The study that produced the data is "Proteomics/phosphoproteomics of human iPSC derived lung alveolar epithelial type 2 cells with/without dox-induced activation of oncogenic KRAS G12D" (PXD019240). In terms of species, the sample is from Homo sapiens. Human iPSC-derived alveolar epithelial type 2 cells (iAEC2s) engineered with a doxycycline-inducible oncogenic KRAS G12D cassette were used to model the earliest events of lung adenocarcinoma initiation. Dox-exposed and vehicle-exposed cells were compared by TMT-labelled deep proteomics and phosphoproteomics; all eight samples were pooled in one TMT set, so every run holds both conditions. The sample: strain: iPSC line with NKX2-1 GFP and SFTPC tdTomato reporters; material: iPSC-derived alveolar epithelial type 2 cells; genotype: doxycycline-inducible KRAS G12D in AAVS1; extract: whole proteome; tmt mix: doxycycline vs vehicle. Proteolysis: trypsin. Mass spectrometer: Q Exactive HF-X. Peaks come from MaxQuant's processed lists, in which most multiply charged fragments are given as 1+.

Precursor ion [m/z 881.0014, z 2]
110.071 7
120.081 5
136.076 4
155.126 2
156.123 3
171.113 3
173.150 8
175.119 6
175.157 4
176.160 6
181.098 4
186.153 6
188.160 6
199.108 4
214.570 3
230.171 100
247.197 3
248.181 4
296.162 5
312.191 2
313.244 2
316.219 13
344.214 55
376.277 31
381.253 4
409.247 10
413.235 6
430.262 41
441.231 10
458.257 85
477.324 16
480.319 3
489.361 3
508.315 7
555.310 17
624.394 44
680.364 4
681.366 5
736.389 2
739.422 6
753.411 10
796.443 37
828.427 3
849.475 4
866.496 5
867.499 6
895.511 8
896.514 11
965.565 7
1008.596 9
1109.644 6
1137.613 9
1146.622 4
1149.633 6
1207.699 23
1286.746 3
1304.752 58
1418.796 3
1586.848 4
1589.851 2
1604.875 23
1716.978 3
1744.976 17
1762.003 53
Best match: (+229.16)-NNPPTLVGDFTK(+229.16), probability 0.99
Mods: a TMT 6/10/11-plex tag on the N-terminus and a TMT 6/10/11-plex tag on K12; Error: +0.5 ppm; Share of listed intensity explained: 64%; Source protein: Serine/threonine-protein kinase 26 (STK26, Q9P289); Location: 234-245; Species: Homo sapiens; Precursor neutral mass: 1759.988 Da; Order taken from the database: none
Fragment annotation: Imm-F (120.081) | internal-PT-CO (171.113) | internal-PT-H2O (181.098) | internal-PT (199.108) | intact tag (230.171) | internal-PPT (296.162) | internal-PTL (312.191) | a1 (316.219) | b1 (344.214) | y1 (376.277) | internal-PPTL (409.247) | a2 (430.262) | b2-NH3 (441.231) | b2 (458.257) | y2 (477.324) | internal-PPTLV (508.315) | b3 (555.310) | y3 (624.394) | b5-NH3 (736.389) | y4 (739.422) | b5 (753.411) | y5 (796.443) | b6-NH3 (849.475) | b6 (866.496) | y6 (895.511) | b7 (965.565) | y7 (1008.596) | y8 (1109.644) | b9 (1137.613)